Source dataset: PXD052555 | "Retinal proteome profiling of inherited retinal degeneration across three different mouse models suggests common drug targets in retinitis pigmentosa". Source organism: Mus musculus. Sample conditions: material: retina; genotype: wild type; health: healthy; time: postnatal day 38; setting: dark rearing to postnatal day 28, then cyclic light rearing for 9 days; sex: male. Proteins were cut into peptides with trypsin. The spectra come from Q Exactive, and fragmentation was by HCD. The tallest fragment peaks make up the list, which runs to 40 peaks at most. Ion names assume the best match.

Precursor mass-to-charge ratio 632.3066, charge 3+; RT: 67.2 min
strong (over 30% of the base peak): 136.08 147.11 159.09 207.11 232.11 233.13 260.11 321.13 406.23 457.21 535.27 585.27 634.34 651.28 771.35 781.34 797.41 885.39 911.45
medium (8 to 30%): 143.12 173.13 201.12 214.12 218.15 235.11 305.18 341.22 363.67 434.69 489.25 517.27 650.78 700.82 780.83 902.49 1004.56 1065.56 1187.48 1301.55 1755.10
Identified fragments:
- y1, 147.11
- y2, 218.15
- y3, 305.18
- y4, 406.23
- y5, 535.27
- y6, 634.34
- y7, 797.41
- y8, 911.45
- b4, 457.21
- b5, 585.27
- b6, 771.35
- b7, 885.39
- y2-NH3, 201.12
- y5-H2O, 517.27
- b7-NH3 2+, 434.69
- int(NV), 214.12
- immonium Y, 136.08
- immonium W, 159.09
Interpretation: NRADQWNVNYVETSAK
Confidence: 99%
Theoretical neutral mass: 1893.8969 Da; Matched intensity: 60%; Bonds covered: 12 of 15; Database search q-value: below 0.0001; Order taken from the database: N1-D4